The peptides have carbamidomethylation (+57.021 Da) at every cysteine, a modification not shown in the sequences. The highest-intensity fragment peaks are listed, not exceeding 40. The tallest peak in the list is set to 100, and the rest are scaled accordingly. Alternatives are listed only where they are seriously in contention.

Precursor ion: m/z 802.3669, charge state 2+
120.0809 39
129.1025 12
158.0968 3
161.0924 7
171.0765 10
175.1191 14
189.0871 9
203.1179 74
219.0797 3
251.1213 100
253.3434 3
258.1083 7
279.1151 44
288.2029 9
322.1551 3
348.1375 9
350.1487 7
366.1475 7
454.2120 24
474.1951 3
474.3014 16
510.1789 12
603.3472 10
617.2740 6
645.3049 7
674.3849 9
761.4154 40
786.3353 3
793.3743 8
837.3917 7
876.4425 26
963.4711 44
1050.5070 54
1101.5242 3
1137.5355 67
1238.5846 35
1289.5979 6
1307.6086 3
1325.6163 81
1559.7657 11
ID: FMSTSSSDSAESVIR
Reliability: secure, 99%
PTMs: none; Calculated monoisotopic mass: 1602.7196 Da; Error: -0.2 ppm; Matched intensity: 76%; Bond coverage: 12 of 14; Protein match: Prefoldin subunit 3 (NEMVEDRAFT_v1g176056, A7T0Y5); Protein's organism: Nematostella vectensis
Assignments: 175.1191 [y1], 288.2029 [y2], 474.3014 [y4], 603.3472 [y5], 674.3849 [y6], 761.4154 [y7], 876.4425 [y8], 963.4711 [y9], 1050.5070 [y10], 1137.5355 [y11], 1238.5846 [y12], 1325.6163 [y13], 279.1151 [b2], 366.1475 [b3], 1307.6086 [y13-H2O], 348.1375 [b3-H2O], 251.1213 [a2], 161.0924 [internal-ST-CO], 171.0765 [internal-ST-H2O], 189.0871 [internal-ST], 219.0797 [internal-MS], 120.0809 [F immonium]

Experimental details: The sample material stems from Nematostella vectensis. Digestion was done with trypsin. The measurements were made on Q Exactive. Charge deconvolution was applied to those fragments whose charge was readable.